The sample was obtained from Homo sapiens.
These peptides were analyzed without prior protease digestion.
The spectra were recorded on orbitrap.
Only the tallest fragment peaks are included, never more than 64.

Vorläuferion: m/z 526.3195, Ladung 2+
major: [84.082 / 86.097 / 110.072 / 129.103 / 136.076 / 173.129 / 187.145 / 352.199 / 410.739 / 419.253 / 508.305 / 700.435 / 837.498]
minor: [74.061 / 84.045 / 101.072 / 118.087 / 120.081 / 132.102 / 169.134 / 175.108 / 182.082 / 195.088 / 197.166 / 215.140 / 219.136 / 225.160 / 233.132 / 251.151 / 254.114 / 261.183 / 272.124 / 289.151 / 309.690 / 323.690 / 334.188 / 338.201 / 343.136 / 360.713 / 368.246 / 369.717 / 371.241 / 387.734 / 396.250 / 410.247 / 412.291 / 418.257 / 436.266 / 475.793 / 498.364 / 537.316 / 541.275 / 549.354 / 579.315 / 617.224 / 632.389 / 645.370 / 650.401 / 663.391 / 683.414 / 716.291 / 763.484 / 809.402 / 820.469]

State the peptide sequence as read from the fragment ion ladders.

Precursor: m/z 526.3195; charge: 2+; neutral mass: 1050.624 Da.

The y-ion series, read from the C-terminus, with a start of 19.018 (water plus a proton):
y1 118.087: +99.069 = V
y2 175.108: +57.021 = G
y3 289.151: +114.043 = N
y 700.435: +411.284 = a stretch that the mass alone does not identify
y 837.498: +137.063 = H
Difference between MH+ and the last y ion: 214.13 = tentatively L/I + T, order unknown

b series | from N-terminus | start H+ (1.007):
b2 215.140: +214.133 = tentatively L/I + T, order unknown
b3 352.199: +137.059 = H
b5 537.316: +185.117 = tentatively G + K, order unknown
b6 650.401: +113.085 = L/I
b7 763.484: +113.083 = L/I
Going from the last b ion to the whole peptide (MH+ minus water): 270.14 = tentatively N + R, order unknown

Putting the steps together: [gap 214.133]H[gap 185.117]LLNGV. This is not a full sequence. Any L could be I.

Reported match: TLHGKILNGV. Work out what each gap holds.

The gap of 214.133 is TL, calculated 214.132.
The gap of 185.117 is GK, calculated 185.116.
The peptide's calculated mass is 1050.619 Da.

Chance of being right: 99%
What each peak is:
- 118.087: y1
- 175.108: y2
- 289.151: y3
- 700.435: y7
- 837.498: y8
- 419.253: y8++
- 475.793: y9++
- 215.140: b2
- 352.199: b3
- 537.316: b5
- 650.401: b6
- 763.484: b7
- 272.124: y3-NH3
- 683.414: y7-NH3
- 820.469: y8-NH3
- 410.739: y8-NH3++
- 334.188: b3-H2O
- 632.389: b6-H2O
- 74.061: a1
- 187.145: a2
- 195.088: HG internal
- 251.151: LH internal
- 412.291: GKIL internal
- 436.266: LHGK internal
- 84.082: K-NH3 immonium
- 86.097: L/I immonium
- 110.072: H immonium